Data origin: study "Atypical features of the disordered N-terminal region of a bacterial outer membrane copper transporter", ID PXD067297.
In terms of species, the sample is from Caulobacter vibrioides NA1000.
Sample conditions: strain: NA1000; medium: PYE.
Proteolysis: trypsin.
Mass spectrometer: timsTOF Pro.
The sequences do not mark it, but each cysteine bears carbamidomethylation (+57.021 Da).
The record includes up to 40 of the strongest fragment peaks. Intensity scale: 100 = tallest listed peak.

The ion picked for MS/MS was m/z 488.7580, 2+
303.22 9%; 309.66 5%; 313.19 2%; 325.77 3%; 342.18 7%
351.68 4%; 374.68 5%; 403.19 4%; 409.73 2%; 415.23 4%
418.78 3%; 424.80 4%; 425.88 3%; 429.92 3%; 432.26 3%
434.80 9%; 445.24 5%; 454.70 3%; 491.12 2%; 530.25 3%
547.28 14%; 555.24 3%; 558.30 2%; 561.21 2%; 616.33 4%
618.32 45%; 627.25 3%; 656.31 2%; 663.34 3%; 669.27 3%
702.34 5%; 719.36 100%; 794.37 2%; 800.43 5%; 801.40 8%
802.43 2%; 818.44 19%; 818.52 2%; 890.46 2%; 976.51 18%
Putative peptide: SAVTADEKR (prob. 99%)
Mods: none | Monoisotopic mass: 975.4985 Da | Error: +3.0 ppm | Cleavages seen: 7 of 8 | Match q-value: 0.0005 | Source protein: Aminobenzoyl-glutamate transport protein (CCNA_00782, A0A0H3C6A0) | Measured neutral mass: 975.501 Da | Order taken from the database: K8-R9
Fragment annotation:
  303.22 y2
  432.26 y3
  547.28 y4
  618.32 y5
  309.66 y5(2+)
  719.36 y6
  818.44 y7
  409.73 y7(2+)
  445.24 y8(2+)
  415.23 y3-NH3
  530.25 y4-NH3
  702.34 y6-NH3
  800.43 y7-H2O
  801.40 y7-NH3
  976.51 precursor